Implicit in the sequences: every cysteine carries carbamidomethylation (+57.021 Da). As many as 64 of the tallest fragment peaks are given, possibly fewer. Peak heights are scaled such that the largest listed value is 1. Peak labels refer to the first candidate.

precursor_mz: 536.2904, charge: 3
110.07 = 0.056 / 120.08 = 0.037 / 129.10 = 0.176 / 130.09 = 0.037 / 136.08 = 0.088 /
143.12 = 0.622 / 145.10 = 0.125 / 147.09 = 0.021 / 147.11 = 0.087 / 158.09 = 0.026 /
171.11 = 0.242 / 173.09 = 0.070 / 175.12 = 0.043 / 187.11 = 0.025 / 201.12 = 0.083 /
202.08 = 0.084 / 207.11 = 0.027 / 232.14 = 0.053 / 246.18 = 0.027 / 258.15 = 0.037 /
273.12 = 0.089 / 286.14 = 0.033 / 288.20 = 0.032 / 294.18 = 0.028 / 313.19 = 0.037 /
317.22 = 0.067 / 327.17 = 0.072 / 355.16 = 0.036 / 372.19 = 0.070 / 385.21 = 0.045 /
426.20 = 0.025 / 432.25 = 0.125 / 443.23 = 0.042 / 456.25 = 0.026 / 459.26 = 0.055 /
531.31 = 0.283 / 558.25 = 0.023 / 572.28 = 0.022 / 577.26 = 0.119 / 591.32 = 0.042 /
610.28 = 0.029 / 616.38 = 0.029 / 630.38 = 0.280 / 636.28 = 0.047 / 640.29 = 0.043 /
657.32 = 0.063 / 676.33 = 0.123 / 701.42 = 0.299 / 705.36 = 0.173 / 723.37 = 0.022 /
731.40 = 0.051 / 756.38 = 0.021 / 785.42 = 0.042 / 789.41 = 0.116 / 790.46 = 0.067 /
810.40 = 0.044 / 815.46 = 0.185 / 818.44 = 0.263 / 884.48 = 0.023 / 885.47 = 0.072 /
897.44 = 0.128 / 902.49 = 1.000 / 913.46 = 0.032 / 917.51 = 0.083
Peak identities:
y1 175.12
y2 232.14
y5 577.26
y6 676.33
y7 789.41
y8 902.49
b5 591.32
b6 705.36
y1-17 158.09
y8-18 884.48
y8-17 885.47
a2 201.12
immonium H 110.07
Leading candidate: DIKPHNILVTEDGR - confident
Molecular formula: C69H115N21O23
Calculated mass: 1605.8475 Da
Precursor mass error: +1.2 ppm
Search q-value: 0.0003
Neutral mass: 1605.849 Da
Order taken from the database: D1-H5, T10-D12

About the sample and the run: Protease for the digest: trypsin. The instrument was Orbitrap Exploris 480.